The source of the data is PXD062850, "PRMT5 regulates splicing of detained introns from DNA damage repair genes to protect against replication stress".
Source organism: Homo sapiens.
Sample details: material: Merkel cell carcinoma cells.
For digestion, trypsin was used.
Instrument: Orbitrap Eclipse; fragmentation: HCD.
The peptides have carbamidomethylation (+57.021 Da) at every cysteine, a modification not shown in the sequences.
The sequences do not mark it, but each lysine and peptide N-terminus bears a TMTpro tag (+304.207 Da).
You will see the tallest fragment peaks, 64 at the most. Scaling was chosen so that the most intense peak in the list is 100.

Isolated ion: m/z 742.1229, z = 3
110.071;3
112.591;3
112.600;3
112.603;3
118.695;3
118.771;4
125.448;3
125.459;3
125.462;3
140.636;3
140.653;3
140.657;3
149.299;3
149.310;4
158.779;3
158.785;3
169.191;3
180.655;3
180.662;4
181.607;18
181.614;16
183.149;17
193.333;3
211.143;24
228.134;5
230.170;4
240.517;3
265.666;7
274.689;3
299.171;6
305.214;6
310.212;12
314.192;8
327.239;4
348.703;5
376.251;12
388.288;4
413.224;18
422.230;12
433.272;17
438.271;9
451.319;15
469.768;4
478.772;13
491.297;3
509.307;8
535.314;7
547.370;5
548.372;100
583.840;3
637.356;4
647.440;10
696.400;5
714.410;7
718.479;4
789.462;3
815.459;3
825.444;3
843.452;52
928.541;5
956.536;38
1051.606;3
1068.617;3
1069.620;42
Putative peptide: AGPPSEILPLVQAVPK [0.99]
Calculated mass: 2223.3488 Da; Precursor mass error: -0.9 ppm; Intensity explained: 67%; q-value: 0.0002; Protein's organism: Homo sapiens; Neutral mass: 2223.347 Da
Annotation:
mz,ion
451.319,y1
548.372,y2
274.689,y2^2+
647.440,y3
718.479,y4
376.251,b1
433.272,b2
714.410,b5
843.452,b6
956.536,b7
1069.620,b8
696.400,b5-H2O
825.444,b6-H2O
1051.606,b8-H2O
815.459,a6
928.541,a7
183.149,internal-LP-CO
211.143,internal-LP
228.134,internal-VQ
299.171,internal-VQA
310.212,internal-PLV
438.271,internal-PLVQ
509.307,internal-PLVQA
637.356,internal-PPSEIL
305.214,tag ion